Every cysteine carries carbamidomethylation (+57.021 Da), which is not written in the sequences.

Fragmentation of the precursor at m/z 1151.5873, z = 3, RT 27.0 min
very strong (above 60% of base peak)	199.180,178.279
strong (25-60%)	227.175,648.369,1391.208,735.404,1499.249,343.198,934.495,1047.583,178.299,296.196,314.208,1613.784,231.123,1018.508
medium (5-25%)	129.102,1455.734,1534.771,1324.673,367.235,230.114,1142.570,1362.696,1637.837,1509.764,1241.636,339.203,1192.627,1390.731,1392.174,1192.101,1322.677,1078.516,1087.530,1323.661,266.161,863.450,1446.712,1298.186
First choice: IISAASEGGANVFTVSYFKNN[+0.9840]AYLAQSPQLYK
Assignment confidence: 30%
Lower-ranked matches: IISAASEGGANVFTVSYFKN[+0.9840]NAYLAQSPQLYK, 30%; none of these, 40%
Precursor neutral mass: 3451.740 Da
Annotated peaks, taking the likeliest candidate: {"a2": 199.180, "b2": 227.175, "y5": 648.369, "y25(2+)": 1391.208, "y6": 735.404, "y27(2+)": 1499.249, "int. ISAA": 343.198, "y8": 934.495, "y9": 1047.583, "b3-H2O": 296.196, "b3": 314.208, "y30(2+)": 1613.784, "y17(2+)": 1018.508, "y1-H2O": 129.102, "y26(2+)": 1455.734, "y28(2+)": 1534.771, "b4-H2O": 367.235, "int. SAA": 230.114, "y24(2+)": 1362.696, "y21(2+)": 1241.636, "int. PQL": 339.203, "y10-H2O": 1192.627, "y20(2+)": 1192.101, "y7": 863.450, "y26-H2O(2+)": 1446.712}

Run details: Species: Mus musculus. Protease: trypsin. Tandem mass spectra were obtained on LTQ Orbitrap Elite by means of HCD fragmentation.